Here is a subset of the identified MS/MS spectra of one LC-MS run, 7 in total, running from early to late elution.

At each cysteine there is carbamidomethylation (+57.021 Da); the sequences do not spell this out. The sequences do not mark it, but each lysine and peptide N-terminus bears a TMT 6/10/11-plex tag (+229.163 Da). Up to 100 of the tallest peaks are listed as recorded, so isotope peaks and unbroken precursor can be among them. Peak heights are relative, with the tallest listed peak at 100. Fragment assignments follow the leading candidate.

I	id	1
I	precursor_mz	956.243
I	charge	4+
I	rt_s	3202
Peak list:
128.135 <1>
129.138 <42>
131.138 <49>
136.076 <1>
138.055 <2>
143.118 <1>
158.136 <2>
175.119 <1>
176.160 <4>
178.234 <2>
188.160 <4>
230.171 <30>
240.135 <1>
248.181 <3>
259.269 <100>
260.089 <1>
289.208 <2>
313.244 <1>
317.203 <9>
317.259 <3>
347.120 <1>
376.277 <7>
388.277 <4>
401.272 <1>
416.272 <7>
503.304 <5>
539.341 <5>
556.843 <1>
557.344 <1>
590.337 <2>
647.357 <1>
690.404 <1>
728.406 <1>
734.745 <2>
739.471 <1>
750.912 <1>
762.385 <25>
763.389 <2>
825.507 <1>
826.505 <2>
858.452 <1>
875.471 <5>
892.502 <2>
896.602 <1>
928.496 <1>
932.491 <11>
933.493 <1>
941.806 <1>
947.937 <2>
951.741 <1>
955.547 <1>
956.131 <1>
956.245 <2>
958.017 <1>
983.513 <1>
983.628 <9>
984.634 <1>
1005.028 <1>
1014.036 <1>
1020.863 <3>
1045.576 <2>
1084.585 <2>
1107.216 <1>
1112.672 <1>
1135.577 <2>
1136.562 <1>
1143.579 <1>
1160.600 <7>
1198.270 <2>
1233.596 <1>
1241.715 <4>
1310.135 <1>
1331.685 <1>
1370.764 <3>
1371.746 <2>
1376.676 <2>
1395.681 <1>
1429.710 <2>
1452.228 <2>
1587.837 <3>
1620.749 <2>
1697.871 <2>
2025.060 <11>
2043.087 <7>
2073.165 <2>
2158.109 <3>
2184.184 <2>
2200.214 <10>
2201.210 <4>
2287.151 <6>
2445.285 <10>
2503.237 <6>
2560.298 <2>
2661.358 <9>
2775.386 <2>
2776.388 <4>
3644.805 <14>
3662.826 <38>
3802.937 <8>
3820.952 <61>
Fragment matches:
376.277  y1
539.341  y2
896.602  y3
983.628  y4
1112.672  y5
556.843  y5^2
1241.715  y6
1370.764  y7
2200.214  y12
2775.386  y17
1135.577  y24^3
317.203  b1
416.272  b2
503.304  b3
590.337  b4
647.357  b5
762.385  b6
875.471  b7
932.491  b8
1045.576  b9
1160.600  b10
1376.676  b12
1620.749  b14
1697.871  y10-17
289.208  a1
388.277  a2
260.089  int. SGD
347.120  int. SSGD
136.076  immonium Y
230.171  cleaved tag
128.135  reporter
129.138  reporter
131.138  reporter
557.344  y5^2 M+1
763.389  b6 M+1
933.493  b8 M+1
984.634  y4 M+1
2201.210  y12 M+1
2776.388  y17 M+1
ID: SVSSGDLGIDTDEDQKQSEEEESKYK at M+2
Certainty: 0.95
Chemical formula: C150[13C]16H267N35[15N]4O62 | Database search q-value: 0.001 | Protein: Chaperone protein HtpG (htpG, P46208)

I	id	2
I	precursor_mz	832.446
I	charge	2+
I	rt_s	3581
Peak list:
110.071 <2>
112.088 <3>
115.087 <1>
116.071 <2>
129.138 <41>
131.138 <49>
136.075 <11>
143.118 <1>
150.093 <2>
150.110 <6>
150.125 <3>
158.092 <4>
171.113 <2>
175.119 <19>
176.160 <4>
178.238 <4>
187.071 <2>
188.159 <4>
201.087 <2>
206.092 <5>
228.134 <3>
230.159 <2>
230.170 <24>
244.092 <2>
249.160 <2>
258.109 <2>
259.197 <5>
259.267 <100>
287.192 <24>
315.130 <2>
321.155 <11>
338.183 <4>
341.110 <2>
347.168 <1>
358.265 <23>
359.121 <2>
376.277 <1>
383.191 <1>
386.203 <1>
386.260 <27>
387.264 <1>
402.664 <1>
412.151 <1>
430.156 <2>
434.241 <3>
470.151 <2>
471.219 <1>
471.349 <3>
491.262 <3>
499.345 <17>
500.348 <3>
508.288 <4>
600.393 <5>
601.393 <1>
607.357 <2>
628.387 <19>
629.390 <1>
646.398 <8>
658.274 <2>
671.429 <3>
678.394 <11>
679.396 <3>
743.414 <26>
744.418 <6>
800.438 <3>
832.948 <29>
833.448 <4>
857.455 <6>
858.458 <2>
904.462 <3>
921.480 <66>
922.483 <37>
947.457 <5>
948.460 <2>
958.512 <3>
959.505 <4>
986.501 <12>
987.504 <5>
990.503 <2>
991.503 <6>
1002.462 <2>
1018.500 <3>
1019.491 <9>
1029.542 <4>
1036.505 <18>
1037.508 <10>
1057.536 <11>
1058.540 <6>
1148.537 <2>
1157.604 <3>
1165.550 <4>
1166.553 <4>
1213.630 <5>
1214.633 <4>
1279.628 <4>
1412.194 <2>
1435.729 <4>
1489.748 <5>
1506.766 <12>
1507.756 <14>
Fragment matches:
175.119  y1
338.183  y2
508.288  y4
607.357  y5
678.394  y6
921.480  y9
1036.505  y10
1165.550  y11
287.192  b1
386.260  b2
499.345  b3
628.387  b4
743.414  b5
800.438  b6
857.455  b7
986.501  b8
1057.536  b9
1213.630  b11
158.092  y1-17
321.155  y2-17
434.241  y3-17
491.262  y4-17
1018.500  y10-18
259.197  a1
358.265  a2
471.349  a3
600.393  a4
958.512  a8
1029.542  a9
143.118  int. AV-28
171.113  int. AV
187.071  int. GE
201.087  int. EA
228.134  int. AVG
244.092  int. GGE
258.109  int. GEA
315.130  int. GGEA
359.121  int. EN[+0.9840]GG
112.088  immonium R-17
136.075  immonium Y
230.170  cleaved tag
129.138  reporter
131.138  reporter
387.264  b2 M+1
500.348  b3 M+1
601.393  a4 M+1
629.390  b4 M+1
679.396  y6 M+1
744.418  b5 M+1
858.458  b7 M+1
922.483  y9 M+1
987.504  b8 M+1
1037.508  y10 M+1
1058.540  b9 M+1
1166.553  y11 M+1
1214.633  b11 M+1
ID: GVLEN[+0.9840]GGEAVGLYR
Certainty: 0.99
Chemical formula: C70[13C]4H119N18[15N]O24 | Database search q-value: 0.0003 | Protein: Phosphoenolpyruvate-protein phosphotransferase (ptsI, P08838)

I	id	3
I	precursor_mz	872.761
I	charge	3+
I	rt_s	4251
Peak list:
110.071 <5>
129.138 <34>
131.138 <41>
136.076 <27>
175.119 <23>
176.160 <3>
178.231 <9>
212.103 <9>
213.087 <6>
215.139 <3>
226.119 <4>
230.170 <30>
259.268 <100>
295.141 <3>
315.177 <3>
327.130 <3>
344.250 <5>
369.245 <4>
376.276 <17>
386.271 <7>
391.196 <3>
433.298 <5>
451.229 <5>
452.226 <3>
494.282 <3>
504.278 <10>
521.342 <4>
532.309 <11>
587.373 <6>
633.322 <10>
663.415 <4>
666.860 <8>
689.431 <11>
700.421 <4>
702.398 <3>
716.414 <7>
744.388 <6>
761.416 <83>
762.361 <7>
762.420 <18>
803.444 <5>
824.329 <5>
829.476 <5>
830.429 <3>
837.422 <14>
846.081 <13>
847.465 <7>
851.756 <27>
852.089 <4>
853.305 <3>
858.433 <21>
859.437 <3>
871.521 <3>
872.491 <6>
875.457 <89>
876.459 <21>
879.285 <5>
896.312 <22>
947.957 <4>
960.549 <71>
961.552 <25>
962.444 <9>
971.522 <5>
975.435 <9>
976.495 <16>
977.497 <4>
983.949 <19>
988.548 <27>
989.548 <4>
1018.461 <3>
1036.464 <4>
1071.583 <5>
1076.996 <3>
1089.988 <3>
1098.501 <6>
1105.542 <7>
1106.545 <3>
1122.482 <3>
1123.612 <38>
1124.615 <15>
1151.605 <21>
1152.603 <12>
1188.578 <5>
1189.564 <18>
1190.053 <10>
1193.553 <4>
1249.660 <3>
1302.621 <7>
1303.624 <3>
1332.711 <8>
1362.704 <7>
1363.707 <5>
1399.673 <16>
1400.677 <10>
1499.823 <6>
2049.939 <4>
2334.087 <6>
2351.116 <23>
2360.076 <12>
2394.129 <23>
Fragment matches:
175.119  y1
391.196  y3
504.278  y4
633.322  y5
762.361  y6
976.495  y8
1105.542  y9
386.271  b1
761.416  b4
875.457  b5
988.548  b6
1151.605  b7
1362.704  b9
1188.578  y10-64
1302.621  y11-64
1399.673  y12-64
532.309  b2-17
744.388  b4-17
858.433  b5-17
971.522  b6-17
521.342  a2
847.465  a5
960.549  a6
1123.612  a7
327.130  int. PDN
136.076  immonium Y
230.170  cleaved tag
129.138  reporter
131.138  reporter
762.420  b4 M+1
859.437  b5-17 M+1
876.459  b5 M+1
961.552  a6 M+1
977.497  y8 M+1
989.548  b6 M+1
1106.545  y9 M+1
1124.615  a7 M+1
1152.603  b7 M+1
1303.624  y11-64 M+1
1363.707  b9 M+1
1400.677  y12-64 M+1
ID: RYPDNIYPNM[+15.9949]ETLEELTDR at M+2
Certainty: 0.98
Chemical formula: C110[13C]4H177N28[15N]O39S | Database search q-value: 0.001 | Protein: Uncharacterized phosphatase PhoE (phoE, O07617)

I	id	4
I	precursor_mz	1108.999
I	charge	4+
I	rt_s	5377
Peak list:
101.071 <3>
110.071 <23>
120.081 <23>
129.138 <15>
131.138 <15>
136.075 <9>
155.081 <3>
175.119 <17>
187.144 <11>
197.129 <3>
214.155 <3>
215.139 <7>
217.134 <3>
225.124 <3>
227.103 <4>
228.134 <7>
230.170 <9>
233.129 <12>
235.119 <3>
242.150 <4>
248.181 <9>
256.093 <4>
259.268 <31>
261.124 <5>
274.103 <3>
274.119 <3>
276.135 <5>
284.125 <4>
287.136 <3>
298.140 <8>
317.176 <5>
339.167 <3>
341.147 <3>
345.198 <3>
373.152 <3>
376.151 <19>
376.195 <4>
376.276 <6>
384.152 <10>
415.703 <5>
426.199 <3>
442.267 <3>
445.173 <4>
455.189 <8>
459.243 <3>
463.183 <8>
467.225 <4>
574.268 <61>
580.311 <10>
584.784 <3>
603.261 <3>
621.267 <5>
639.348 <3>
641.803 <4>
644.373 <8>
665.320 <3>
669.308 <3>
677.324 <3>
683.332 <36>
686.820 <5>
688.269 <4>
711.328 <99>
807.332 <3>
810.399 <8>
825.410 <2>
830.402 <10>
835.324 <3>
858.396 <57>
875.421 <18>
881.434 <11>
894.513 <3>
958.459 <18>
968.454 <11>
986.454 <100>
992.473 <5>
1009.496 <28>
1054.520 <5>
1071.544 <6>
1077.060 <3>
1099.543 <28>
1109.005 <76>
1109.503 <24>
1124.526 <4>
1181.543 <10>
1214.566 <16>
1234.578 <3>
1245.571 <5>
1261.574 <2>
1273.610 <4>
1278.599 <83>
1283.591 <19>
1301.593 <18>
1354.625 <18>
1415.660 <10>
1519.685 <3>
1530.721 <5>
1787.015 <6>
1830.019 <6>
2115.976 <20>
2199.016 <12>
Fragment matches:
175.119  y1
467.225  y3
580.311  y4
810.399  y6
881.434  y7
1009.496  y8
1124.526  y9
1181.543  y10
1278.599  y11
1415.660  y12
345.198  b1
459.243  b2
574.268  b3
711.328  b4
858.396  b5
986.454  b6
1099.543  b7
1214.566  b8
1301.593  b9
686.820  b10^2
287.136  y2-17
992.473  y8-17
1261.574  y11-17
1283.591  b9-18
1354.625  b10-18
683.332  a4
830.402  a5
958.459  a6
1071.544  a7
1273.610  a9
155.081  int. PG
214.155  int. QL-28
233.129  int. PY-28
235.119  int. HP
242.150  int. QL
256.093  int. N[+0.9840]SA-18
261.124  int. PY
274.103  int. N[+0.9840]SA
274.119  int. SW
276.135  int. FQ
373.152  int. WGE
376.151  int. PYD
463.183  int. PYDS
101.071  immonium Q
110.071  immonium H
120.081  immonium F
136.075  immonium Y
230.170  cleaved tag
129.138  reporter
131.138  reporter
ID: DNDHFQLN[+0.9840]SAFPYDSWGELSAYDNHPGDQATELYER at M+1
Certainty: 0.90
Chemical formula: C193[13C]4H272N49[15N]O68 | Protein: Uncharacterized protein YteA (yteA, P42408)

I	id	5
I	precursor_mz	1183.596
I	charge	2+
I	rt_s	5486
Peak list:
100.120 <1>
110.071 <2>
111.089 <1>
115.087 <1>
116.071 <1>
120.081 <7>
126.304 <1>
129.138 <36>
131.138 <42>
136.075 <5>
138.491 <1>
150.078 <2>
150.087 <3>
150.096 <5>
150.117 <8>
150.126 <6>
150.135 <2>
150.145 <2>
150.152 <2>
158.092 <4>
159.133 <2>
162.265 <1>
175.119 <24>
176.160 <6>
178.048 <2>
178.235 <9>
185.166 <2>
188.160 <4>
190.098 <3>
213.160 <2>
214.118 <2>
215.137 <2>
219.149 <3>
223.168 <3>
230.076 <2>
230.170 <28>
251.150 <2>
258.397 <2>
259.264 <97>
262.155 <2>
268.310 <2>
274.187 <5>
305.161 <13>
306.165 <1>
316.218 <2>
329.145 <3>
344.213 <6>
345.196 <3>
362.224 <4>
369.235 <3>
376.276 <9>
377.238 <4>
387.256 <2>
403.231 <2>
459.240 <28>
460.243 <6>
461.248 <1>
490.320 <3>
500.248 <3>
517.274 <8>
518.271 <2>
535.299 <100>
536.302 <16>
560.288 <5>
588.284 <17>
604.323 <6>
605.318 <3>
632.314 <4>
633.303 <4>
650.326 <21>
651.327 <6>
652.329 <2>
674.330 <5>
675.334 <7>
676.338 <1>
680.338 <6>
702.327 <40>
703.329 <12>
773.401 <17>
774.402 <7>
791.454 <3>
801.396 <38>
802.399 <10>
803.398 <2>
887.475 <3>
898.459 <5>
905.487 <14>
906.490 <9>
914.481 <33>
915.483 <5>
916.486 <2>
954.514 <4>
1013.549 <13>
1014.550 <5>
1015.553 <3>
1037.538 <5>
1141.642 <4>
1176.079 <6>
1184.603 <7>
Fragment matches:
175.119  y1
535.299  y5
650.326  y6
905.487  y9
344.213  b1
459.240  b2
588.284  b3
702.327  b4
801.396  b5
914.481  b6
1013.549  b7
158.092  y1-17
305.161  y2-17
633.303  y6-17
316.218  a1
560.288  a3
674.330  a4
773.401  a5
185.166  int. VL-28
213.160  int. VL
214.118  int. NV
230.076  int. N[+0.9840]GG
329.145  int. GVN[+0.9840]G
120.081  immonium F
230.170  cleaved tag
129.138  reporter
131.138  reporter
306.165  y2-17 M+1
460.243  b2 M+1
461.248  b2 M+2
536.302  y5 M+1
651.327  y6 M+1
652.329  y6 M+2
703.329  b4 M+1
774.402  a5 M+1
802.399  b5 M+1
803.398  b5 M+2
906.490  y9 M+1
915.483  b6 M+1
916.486  b6 M+2
1014.550  b7 M+1
1015.553  b7 M+2
ID: NDENVLVFGEDVGVN[+0.9840]GGVFR
Certainty: 0.85
Chemical formula: C101[13C]4H161N26[15N]O35 | Protein: Pyruvate dehydrogenase E1 component subunit beta (pdhB, P21882)

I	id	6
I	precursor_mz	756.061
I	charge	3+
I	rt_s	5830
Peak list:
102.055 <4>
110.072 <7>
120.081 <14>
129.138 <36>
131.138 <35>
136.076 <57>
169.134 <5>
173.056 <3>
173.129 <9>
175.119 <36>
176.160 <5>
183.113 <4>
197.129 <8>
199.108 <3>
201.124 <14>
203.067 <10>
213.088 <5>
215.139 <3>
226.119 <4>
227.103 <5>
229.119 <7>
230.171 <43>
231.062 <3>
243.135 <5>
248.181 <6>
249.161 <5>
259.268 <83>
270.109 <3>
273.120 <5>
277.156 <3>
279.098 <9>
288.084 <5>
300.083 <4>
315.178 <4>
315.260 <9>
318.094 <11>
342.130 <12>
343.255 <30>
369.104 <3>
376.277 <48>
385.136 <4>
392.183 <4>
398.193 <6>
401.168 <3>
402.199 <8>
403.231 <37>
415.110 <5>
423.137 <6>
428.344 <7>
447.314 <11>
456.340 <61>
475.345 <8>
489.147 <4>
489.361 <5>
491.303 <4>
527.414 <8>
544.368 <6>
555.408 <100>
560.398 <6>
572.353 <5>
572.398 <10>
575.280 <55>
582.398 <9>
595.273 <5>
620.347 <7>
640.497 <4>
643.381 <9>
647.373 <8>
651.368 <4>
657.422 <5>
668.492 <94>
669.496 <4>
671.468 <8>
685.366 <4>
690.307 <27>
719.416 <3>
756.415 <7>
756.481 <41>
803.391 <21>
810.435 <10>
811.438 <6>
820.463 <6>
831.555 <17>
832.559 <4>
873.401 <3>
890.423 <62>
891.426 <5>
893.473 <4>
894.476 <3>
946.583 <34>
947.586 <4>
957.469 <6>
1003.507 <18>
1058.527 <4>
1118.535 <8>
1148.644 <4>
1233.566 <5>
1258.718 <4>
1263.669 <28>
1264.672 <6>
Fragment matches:
175.119  y1
403.231  y3
575.280  y5
690.307  y6
803.391  y7
402.199  y7^2
890.423  y8
1003.507  y9
1118.535  y10
1233.566  y11
343.255  b1
456.340  b2
555.408  b3
668.492  b4
831.555  b5
946.583  b6
1148.644  b8
1263.669  b9
273.120  y2-17
873.401  y8-17
315.260  a1
428.344  a2
527.414  a3
640.497  a4
173.056  int. DG
173.129  int. IS-28
183.113  int. IS-18
201.124  int. IS
203.067  int. DS
229.119  int. DI
231.062  int. N[+0.9840]D
249.161  int. LY-28
277.156  int. LY
279.098  int. YD
288.084  int. DGD
300.083  int. DSN[+0.9840]-18
318.094  int. DSN[+0.9840]
392.183  int. LYD
401.168  int. LDGD
136.076  immonium Y
230.171  cleaved tag
129.138  reporter
131.138  reporter
669.496  b4 M+1
832.559  b5 M+1
891.426  y8 M+1
947.586  b6 M+1
1264.672  b9 M+1
ID: LIVLYDSN[+0.9840]DISLDGDLDR
Certainty: 0.99
Chemical formula: C96[13C]4H161N22[15N]O36 | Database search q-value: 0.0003 | Protein: Transketolase (tkt, P45694)

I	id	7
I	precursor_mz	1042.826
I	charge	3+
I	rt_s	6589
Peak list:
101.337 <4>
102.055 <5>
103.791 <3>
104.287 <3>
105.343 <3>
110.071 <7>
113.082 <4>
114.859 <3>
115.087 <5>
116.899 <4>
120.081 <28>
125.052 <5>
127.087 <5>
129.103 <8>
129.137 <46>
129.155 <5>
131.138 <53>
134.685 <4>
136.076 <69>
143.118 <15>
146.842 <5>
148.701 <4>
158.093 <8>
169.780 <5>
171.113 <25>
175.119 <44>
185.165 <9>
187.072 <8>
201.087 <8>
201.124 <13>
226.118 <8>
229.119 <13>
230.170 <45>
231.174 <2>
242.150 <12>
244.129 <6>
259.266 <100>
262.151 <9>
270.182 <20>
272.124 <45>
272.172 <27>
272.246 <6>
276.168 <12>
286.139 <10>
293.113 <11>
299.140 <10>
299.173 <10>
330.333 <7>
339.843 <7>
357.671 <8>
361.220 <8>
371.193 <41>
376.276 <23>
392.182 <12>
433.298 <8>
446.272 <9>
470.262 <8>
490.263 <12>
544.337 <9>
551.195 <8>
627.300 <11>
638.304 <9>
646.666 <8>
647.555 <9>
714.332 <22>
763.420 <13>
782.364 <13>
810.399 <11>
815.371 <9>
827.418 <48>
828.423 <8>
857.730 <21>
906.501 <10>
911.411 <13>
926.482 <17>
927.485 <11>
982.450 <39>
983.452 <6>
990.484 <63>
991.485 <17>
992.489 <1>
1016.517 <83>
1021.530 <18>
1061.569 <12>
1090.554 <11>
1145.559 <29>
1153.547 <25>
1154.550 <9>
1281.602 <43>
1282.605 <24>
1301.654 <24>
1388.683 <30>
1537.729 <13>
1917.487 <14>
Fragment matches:
175.119  y1
262.151  y2
361.220  y3
490.263  y4
782.364  y6
911.411  y7
982.450  y8
1281.602  y11
627.300  b3
714.332  b4
827.418  b5
990.484  b6
1153.547  b7
158.093  y1-17
763.420  b5-64
926.482  b6-64
371.193  int. GEIA
392.182  int. YLD
551.195  int. EEYE
102.055  immonium E
120.081  immonium F
136.076  immonium Y
230.170  cleaved tag
129.137  reporter
131.138  reporter
231.174  cleaved tag M+1
828.423  b5 M+1
927.485  b6-64 M+1
983.452  y8 M+1
991.485  b6 M+1
992.489  b6 M+2
1154.550  b7 M+1
1282.605  y11 M+1
ID: SYM[+15.9949]SLYYLDDFSLGEIAEEYEVSR at M+2
Certainty: 0.99
Chemical formula: C138[13C]4H207N28[15N]O48S | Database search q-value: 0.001 | Protein: UPF0122 protein YlxM (ylxM, P37104)

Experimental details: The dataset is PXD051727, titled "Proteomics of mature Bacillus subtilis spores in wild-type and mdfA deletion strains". Organism of origin: Bacillus subtilis PY79. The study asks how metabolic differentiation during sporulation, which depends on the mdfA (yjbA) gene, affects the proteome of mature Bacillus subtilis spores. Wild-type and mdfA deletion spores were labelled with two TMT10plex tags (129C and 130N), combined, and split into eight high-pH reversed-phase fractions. For digestion, trypsin was used. Mass spectrometer: Orbitrap Fusion.